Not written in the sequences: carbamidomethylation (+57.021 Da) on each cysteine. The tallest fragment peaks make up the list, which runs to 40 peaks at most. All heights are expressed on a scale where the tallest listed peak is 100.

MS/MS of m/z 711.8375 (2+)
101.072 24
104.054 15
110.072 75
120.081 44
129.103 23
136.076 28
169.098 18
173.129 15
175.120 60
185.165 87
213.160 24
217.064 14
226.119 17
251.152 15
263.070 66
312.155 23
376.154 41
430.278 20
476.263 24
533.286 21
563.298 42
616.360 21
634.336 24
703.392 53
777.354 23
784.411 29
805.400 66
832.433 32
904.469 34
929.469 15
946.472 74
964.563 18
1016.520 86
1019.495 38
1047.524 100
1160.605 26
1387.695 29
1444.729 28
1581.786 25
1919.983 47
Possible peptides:
1. M(ox)DLTNESWGVVR: 99%
Modified residues: oxidation on M1 | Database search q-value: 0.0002 | Protein match: Transcription termination/antitermination protein NusG (nusG, A0ABY3Z3M6) | Residues: 176-187 | Species: Streptomyces rimosus | Neutral mass: 1421.660 Da | Order not shown by the fragments: M1-D2, G9-V11
Peak assignments:
104.054,imm M
175.120,y1
263.070,b2
312.155,b3-CH4SO
376.154,b3
430.278,y4
616.360,y5
703.392,y6
832.433,y7
946.472,y8
1047.524,y9
1160.605,y10

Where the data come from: The analysed material came from Streptomyces rimosus subsp. rimosus. Experimental condition: material: cells. Digestion protease: trypsin. Instrument of acquisition: Q Exactive HF. Fragment peaks have been charge-reduced to 1+ wherever their charge could be determined.